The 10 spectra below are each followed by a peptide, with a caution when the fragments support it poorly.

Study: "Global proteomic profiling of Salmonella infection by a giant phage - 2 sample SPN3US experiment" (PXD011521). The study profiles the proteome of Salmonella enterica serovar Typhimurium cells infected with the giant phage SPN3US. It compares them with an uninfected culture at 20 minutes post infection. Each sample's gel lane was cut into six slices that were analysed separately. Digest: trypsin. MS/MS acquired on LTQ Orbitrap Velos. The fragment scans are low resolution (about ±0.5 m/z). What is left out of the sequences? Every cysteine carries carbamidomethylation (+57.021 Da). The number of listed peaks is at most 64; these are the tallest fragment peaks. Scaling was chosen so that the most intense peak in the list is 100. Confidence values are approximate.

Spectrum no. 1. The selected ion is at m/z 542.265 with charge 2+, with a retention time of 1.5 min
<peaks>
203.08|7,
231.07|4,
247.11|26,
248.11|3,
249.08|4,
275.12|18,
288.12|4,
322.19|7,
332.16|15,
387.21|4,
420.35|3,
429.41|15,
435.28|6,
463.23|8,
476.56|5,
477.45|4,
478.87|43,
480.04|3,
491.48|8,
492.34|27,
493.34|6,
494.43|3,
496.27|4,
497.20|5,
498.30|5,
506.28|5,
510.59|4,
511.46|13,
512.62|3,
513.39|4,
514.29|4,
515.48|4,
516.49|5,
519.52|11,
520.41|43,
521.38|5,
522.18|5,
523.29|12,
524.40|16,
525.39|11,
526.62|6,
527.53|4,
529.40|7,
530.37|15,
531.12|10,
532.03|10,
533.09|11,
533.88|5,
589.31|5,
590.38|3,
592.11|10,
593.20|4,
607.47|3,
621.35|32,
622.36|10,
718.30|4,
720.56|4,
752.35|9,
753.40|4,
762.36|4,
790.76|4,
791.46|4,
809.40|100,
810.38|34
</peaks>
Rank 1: [Delta:H(2)C(2)]-TFGMEGLFR
Estimated probability: 80%
Runners-up: other, probability 20%
Labelled peaks:
809.40,y(7)
478.87,y(8) 2+
810.38,y(7) 13C
621.35,y(5)
492.34,y(4)
247.11,a(2)
275.12,b(2)
332.16,b(3)
533.09,parent-H2O 2+
592.11,b(5)
622.36,y(5) 13C
752.35,y(6)
463.23,b(4)
322.19,y(2)
435.28,y(3)
493.34,y(4) 13C
593.20,b(5) 13C
762.36,b(7)
753.40,y(6) 13C
791.46,y(7)-H2O

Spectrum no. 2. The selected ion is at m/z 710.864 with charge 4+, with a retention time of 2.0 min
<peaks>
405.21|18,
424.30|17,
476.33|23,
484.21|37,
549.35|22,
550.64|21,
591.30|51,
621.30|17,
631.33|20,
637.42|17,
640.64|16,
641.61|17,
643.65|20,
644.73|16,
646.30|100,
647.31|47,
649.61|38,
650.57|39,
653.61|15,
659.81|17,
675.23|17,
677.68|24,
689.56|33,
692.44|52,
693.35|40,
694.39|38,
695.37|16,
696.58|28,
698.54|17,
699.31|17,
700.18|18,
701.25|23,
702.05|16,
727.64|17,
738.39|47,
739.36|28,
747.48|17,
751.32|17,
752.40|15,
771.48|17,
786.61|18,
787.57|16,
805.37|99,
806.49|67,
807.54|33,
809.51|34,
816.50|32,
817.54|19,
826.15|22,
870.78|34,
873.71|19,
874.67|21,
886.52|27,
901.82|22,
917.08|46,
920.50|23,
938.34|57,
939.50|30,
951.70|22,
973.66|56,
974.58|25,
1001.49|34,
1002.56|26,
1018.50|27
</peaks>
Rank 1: IAQM[Oxidation]VFVPVVQAEFNLVEAFDATER isolated at M+1
Estimated probability: 85%
Runners-up: other, probability 15%
Labelled peaks:
805.37,b(7)
938.34,y(8)
591.30,y(5)
738.39,y(6)
650.57,b(12) 2+
870.78,y(15) 2+
809.51,y(7)
1001.49,b(9)
939.50,y(8) 13C
739.36,y(6) 13C
1002.56,b(9) 13C
476.33,y(4)
951.70,b(17) 2+
405.21,y(3)

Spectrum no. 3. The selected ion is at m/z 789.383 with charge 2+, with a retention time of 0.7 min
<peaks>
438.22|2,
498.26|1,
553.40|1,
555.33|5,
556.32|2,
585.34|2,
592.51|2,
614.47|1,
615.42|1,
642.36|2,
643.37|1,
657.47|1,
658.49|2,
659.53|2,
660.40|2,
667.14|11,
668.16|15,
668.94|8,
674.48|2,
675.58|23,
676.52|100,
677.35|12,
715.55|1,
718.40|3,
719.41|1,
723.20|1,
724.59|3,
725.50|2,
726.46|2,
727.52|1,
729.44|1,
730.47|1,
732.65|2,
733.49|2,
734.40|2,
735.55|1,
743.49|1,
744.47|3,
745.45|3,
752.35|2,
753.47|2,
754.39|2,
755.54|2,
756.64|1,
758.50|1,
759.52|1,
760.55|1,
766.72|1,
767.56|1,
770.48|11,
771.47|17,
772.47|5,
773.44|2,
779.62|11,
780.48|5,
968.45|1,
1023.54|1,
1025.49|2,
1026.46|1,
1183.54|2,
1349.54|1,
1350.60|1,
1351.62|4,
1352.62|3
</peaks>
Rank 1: unidentified

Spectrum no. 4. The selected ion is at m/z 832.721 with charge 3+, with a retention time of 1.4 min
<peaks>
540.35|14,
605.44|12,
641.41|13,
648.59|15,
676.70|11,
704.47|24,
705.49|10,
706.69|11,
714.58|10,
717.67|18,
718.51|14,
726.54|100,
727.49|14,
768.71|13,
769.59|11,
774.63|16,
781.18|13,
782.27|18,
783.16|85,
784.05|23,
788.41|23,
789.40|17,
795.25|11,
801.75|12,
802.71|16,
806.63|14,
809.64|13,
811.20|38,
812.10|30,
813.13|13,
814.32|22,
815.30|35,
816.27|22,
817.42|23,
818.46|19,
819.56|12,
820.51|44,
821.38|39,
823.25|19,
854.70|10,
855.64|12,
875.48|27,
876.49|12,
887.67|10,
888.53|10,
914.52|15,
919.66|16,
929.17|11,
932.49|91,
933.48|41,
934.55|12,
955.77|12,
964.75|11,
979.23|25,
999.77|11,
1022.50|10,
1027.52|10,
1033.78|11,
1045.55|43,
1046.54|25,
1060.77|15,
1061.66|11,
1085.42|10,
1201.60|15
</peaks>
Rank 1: [Formyl]-YRYEEDNSPLGVIGSFTYTEK
Estimated probability: 45%
Runners-up: YRYEEDNS[Formyl]PLGVIGSFTYTEK, probability 30%; other, probability 25%
These differ only in where the modification sits.
Labelled peaks (first sequence):
726.54,b(12) 2+
932.49,y(8)
783.16,b(13) 2+
1045.55,y(9)
933.48,y(8) 13C
811.20,b(14) 2+
875.48,y(7)
979.23,b(17) 2+
1046.54,y(9) 13C
788.41,y(6)
1060.77,b(18) 2+
648.59,b(10) 2+
1201.60,y(11)
540.35,y(4)
641.41,y(5)
876.49,y(7) 13C
706.69,y(13) 2+
929.17,y(17) 2+
1085.42,b(8)

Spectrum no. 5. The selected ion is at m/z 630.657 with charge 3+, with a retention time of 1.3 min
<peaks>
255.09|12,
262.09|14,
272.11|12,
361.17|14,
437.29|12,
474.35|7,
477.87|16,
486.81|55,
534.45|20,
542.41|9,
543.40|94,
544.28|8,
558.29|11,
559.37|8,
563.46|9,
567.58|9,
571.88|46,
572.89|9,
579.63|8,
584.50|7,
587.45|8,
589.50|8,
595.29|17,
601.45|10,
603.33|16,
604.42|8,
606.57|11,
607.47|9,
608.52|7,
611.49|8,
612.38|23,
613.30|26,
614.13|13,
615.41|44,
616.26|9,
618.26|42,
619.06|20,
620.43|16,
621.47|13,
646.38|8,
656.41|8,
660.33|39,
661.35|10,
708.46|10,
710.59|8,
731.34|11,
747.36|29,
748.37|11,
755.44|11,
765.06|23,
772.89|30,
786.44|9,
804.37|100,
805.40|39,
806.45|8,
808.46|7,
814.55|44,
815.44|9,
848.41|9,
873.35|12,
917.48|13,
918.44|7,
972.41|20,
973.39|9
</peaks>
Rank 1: QAPDFTAAAVLGSGEIVDK isolated at M+1
Estimated probability: 99%
Labelled peaks:
804.37,y(8)
543.40,b(11) 2+
486.81,b(10) 2+
571.88,b(12) 2+
814.55,b(17) 2+
615.41,y(13) 2+ or b(13) 2+
805.40,y(8) 13C
660.33,y(6)
747.36,y(7)
765.06,b(16) 2+
972.41,b(10)
603.33,y(5)
477.87,b(10)-H2O 2+
361.17,y(3)
262.09,y(2)
917.48,y(9)
873.35,b(9)
437.29,b(9) 2+
748.37,y(7) 13C
731.34,b(7)
661.35,y(6) 13C
708.46,b(15) 2+
973.39,b(10) 13C
604.42,y(5) 13C
474.35,y(4)
918.44,y(9) 13C

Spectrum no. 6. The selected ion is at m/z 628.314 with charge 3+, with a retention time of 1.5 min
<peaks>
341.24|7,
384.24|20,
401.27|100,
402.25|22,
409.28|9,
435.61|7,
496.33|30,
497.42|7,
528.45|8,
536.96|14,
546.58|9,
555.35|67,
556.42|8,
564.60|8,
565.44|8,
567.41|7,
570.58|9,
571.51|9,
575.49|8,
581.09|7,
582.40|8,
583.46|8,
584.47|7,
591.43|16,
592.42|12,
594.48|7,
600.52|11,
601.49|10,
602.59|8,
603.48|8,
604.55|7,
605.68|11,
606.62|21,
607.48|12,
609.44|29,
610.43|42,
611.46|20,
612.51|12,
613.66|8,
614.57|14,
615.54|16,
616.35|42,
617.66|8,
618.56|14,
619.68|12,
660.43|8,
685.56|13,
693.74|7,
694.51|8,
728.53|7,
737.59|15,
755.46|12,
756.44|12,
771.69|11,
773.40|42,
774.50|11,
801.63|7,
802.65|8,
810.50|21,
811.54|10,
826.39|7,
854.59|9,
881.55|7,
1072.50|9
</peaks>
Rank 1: QPSSLFIPMAWQSFSR isolated at M+1
Estimated probability: 90%
Labelled peaks:
555.35,y(9) 2+
773.40,b(7)
496.33,y(4)
810.50,y(6)
737.59,b(13) 2+
536.96,b(10) 2+
685.56,y(11) 2+
756.44,b(7)-NH3
755.46,b(7)-H2O
774.50,b(7) 13C
811.54,y(6) 13C
1072.50,b(10)
409.28,y(3)
854.59,b(15) 2+
660.43,b(6)
497.42,y(4) 13C
881.55,y(7)
728.53,b(13)-H2O 2+

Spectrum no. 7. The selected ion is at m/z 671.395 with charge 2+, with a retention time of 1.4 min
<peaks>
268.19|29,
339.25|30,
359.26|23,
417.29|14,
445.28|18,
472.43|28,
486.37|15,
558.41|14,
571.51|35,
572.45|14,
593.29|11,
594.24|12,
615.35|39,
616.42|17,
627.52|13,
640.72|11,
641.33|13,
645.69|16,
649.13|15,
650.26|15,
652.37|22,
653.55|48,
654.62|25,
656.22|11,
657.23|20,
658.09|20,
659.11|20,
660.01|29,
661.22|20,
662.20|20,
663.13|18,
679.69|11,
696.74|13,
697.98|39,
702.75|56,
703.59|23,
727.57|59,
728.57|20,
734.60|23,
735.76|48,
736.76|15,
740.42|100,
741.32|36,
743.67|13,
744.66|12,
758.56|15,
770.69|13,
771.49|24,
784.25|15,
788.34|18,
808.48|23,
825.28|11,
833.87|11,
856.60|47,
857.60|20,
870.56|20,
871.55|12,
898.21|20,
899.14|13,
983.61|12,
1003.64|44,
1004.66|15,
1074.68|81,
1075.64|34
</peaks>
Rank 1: [Delta:H(2)C(2)]-LQAFEGVVIAIR
Estimated probability: 80%
Runners-up: other, probability 20%
Labelled peaks:
1074.68,y(10)
727.57,y(7)
856.60,y(8)
1003.64,y(9)
615.35,b(5)
571.51,y(5)
1075.64,y(10) 13C
339.25,b(3)
268.19,b(2)
472.43,y(4)
771.49,b(7)
359.26,y(3)
870.56,b(8)
728.57,y(7) 13C
857.60,y(8) 13C
616.42,b(5) 13C
486.37,b(4)
1004.66,y(9) 13C
572.45,y(5) 13C
871.55,b(8) 13C
983.61,b(9)

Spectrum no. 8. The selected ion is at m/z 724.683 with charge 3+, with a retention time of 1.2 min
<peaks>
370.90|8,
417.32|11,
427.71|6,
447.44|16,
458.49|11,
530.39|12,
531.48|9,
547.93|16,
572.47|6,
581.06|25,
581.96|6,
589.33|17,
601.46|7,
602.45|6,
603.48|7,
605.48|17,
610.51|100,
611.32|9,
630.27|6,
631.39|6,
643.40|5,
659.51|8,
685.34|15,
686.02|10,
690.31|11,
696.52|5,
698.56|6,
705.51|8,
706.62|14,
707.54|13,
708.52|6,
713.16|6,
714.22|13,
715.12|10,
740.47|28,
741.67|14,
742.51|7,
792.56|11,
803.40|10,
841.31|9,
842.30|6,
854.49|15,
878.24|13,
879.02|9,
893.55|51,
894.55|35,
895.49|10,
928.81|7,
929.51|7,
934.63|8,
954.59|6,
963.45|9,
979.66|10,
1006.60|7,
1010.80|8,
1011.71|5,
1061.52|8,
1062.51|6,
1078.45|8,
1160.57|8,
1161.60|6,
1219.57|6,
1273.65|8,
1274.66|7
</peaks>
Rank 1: DVTTGDTLCDPE[Methyl]NPIILER
Estimated probability: 85%
Runners-up: other, probability 15%
Labelled peaks:
740.47,y(6)
589.33,b(6)
605.48,y(10) 2+
547.93,y(9) 2+
685.34,y(11) 2+
854.49,y(7)
530.39,y(4)
792.56,y(13) 2+
690.31,b(7)
417.32,y(3)
979.66,y(17) 2+
803.40,b(8)
963.45,b(9)
1078.45,b(10)
370.90,y(6) 2+
643.40,y(5)

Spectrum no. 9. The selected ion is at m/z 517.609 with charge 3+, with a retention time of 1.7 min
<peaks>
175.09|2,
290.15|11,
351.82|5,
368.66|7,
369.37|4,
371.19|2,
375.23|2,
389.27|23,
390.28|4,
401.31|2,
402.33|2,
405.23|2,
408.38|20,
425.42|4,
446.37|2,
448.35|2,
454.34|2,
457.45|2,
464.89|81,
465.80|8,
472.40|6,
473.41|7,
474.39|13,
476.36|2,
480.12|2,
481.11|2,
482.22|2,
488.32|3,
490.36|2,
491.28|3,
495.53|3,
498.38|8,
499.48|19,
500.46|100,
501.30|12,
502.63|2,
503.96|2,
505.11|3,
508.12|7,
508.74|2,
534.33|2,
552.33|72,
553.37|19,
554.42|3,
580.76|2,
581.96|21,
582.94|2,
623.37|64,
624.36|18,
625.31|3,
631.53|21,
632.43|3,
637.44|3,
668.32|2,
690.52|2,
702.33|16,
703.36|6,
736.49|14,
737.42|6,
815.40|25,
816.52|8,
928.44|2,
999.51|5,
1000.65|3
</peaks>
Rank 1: unassigned

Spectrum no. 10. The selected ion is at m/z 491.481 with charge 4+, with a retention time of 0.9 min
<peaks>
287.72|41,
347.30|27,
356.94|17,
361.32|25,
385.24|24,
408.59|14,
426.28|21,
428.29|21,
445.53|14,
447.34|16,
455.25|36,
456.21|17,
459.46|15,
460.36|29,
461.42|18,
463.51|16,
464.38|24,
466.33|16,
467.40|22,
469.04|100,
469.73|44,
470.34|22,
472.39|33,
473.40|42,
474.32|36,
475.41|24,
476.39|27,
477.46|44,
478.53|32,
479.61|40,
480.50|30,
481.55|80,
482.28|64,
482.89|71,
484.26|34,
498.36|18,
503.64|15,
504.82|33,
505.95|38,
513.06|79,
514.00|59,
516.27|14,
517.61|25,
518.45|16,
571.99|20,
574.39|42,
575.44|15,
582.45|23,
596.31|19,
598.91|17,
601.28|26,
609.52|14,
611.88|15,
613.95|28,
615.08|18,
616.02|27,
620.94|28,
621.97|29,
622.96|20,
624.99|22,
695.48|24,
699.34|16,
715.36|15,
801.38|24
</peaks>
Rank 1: HIAHDFTDPLTW[Oxidation]SHNR
Estimated probability: 70%
Runners-up: other, probability 30%
Labelled peaks:
469.04,b(8) 2+
513.06,y(4)
574.39,b(10) 2+ or b(5)
287.72,b(5) 2+
621.97,y(10) 2+
361.32,b(6) 2+
695.48,y(11) 2+
624.99,b(11) 2+
426.28,y(3)
715.36,y(5)